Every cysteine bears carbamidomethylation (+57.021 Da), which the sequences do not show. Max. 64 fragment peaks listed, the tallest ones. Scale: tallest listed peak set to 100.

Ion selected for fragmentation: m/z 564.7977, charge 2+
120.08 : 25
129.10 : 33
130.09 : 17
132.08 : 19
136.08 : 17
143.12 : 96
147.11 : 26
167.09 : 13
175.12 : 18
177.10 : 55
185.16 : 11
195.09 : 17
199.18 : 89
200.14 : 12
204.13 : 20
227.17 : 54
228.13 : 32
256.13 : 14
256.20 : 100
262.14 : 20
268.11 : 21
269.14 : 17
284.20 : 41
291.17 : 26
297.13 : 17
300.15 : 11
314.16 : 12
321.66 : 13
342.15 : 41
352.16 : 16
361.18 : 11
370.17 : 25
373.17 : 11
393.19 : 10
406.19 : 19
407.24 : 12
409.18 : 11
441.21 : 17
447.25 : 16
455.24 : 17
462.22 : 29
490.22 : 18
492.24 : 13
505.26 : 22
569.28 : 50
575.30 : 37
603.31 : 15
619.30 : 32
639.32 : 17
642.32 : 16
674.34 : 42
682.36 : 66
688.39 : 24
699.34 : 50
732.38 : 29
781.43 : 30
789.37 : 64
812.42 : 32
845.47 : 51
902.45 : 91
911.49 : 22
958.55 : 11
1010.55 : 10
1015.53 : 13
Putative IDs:
  [Formyl]-LNNAILAEDK (confidence 40%)
Precursor neutral mass: 1127.581 Da
Peak assignments: 147.11 [y1], 262.14 [y2], 462.22 [y4], 575.30 [y5], 688.39 [y6], 256.13 [b2], 370.17 [b3], 441.21 [b4], 129.10 [y1-H2O], 130.09 [y1-NH3], 373.17 [y3-H2O], 352.16 [b3-H2O], 228.13 [a2]

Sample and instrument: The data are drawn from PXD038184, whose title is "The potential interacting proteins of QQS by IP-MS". The material is from Arabidopsis thaliana. Sample details: material: anthers; time: flower stage 12-15; extract: immunoprecipitate. The proteins were cleaved with trypsin. Run on LTQ, fragmented with HCD.